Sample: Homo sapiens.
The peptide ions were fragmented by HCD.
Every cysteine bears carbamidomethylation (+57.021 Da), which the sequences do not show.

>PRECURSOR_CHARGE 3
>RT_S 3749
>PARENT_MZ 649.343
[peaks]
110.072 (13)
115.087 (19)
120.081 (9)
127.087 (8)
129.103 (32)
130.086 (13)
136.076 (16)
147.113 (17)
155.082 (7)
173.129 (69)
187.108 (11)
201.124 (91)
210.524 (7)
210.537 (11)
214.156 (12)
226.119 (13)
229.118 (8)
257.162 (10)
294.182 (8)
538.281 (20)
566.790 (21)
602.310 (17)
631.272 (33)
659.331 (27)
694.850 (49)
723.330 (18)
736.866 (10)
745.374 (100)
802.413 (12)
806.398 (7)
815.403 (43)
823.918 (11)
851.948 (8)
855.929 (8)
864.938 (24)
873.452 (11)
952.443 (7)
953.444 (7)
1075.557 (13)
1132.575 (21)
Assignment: SLVR(+0.98)TANAGPPRPSSSGYK
Probability correct: 99%
Mods: citrullination on R4
Elemental formula: C83H136N26O28
Calculated monoisotopic mass: 1945.0017 Da
Cleavages seen: 9 of 18
Protein match: Zinc finger protein 185 (ZNF185, O15231)
Location: 117-135
Protein's organism: Homo sapiens
Annotation: y_15++ 745.374 | b_2 201.124 | a_2 173.129 | y_14++ 694.850 | y_16-NH3++ 815.403 | y_1-H2O 129.103 | y_13++ 659.331 | y_17-NH3++ 864.938 | y_11++ 566.790 | y_11 1132.575 | y_10++ 538.281 | y_1 147.113 | y_12++ 602.310 | immonium Y 136.076 | y_1-NH3 130.086 | y_10 1075.557 | internal AGP 226.119 | y_16++ 823.918 | y_17++ 873.452 | y_15-NH3++ 736.866 | internal VR(+0.98) 257.162 | internal GP-CO 127.087 | internal GP 155.082